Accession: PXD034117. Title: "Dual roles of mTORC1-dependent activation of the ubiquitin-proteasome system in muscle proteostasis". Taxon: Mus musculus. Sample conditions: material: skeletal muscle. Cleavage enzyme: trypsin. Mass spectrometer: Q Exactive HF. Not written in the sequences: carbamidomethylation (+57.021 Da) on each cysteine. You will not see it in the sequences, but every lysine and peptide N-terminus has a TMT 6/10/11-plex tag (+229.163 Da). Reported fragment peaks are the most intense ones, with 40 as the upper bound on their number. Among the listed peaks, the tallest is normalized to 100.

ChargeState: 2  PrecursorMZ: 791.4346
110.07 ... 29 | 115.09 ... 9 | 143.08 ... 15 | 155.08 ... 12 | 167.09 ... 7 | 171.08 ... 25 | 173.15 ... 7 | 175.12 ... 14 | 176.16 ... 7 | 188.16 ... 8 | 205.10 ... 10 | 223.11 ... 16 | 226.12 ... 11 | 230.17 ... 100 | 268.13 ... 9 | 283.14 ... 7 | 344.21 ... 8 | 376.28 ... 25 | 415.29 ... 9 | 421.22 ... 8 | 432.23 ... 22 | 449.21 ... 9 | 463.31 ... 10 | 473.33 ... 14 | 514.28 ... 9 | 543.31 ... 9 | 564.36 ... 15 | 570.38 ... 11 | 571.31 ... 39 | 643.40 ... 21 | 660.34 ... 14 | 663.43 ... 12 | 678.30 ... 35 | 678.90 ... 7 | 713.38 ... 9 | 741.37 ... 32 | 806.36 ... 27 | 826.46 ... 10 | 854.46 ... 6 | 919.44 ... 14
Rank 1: SDMDQIVTSK
Certainty: near certain, 99%
Other possibilities: none close
PTMs: only the fixed ones; Formula: C61[13C]8H118N14[15N]2O23S; Explained intensity: 39%; Bond coverage: 7 of 9; Measured neutral mass: 1580.855 Da; Order not fixed by the main ion series: S1-D2, M3-D4
Annotation:
- tag ion, 230.17
- b4, 678.30
- b5, 806.36
- y1, 376.28
- b2, 432.23
- y3, 564.36
- b6, 919.44
- y4, 663.43
- y2, 463.31